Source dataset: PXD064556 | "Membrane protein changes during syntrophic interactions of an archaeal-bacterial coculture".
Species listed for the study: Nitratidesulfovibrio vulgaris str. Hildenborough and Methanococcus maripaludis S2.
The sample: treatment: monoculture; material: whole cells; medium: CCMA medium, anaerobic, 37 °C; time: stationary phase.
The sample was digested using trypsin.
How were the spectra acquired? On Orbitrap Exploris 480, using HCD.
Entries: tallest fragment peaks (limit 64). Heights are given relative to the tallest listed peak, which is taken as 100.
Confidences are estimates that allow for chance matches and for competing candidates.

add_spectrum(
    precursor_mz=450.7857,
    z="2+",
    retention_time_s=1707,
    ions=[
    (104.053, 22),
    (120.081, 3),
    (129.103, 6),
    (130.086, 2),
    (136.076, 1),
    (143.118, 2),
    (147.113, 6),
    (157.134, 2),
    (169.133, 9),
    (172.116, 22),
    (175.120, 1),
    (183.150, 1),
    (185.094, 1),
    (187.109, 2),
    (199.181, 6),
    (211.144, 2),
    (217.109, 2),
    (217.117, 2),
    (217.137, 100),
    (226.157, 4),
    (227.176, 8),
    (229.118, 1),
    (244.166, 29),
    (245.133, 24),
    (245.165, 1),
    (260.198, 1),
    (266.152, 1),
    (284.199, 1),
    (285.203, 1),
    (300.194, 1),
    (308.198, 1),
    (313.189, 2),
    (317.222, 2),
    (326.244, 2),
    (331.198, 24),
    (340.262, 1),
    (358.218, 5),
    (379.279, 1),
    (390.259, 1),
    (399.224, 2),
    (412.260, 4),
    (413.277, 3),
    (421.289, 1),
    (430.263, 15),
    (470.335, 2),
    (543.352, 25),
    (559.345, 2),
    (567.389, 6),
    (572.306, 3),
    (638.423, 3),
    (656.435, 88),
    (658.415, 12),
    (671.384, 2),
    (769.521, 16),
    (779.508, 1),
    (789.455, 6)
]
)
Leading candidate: MILLVSPK
Confidence in the match: 99%
Mods: none | Calculated monoisotopic mass: 899.5514 Da | Precursor error: +6.0 ppm | Backbone bonds with an ion: 7 of 7 | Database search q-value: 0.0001 | Neutral mass: 899.557 Da | Order not shown by the fragments: none
Marked peaks: y1 (147.11) | y2 (244.17) | y3 (331.20) | y4 (430.26) | y5 (543.35) | y6 (656.44) | y7 (769.52) | b2 (245.13) | b3 (358.22) | y1-H2O (129.10) | y1-NH3 (130.09) | y2-H2O (226.16) | y3-H2O (313.19) | y4-H2O (412.26) | y6-H2O (638.42) | a2 (217.14) | internal SP (185.09) | internal VS (187.11) | internal IL-CO (199.18) | internal IL (227.18) | internal LVS (300.19) | internal LLV (326.24) | internal ILL (340.26) | internal LLVS (413.28) | M immonium (104.05)
Another precursor seems to contribute: LMVEIGIK (2+), giving y2 (260.20) | y3 (317.22) | y5 (559.35) | y6 (658.42) | y7 (789.46)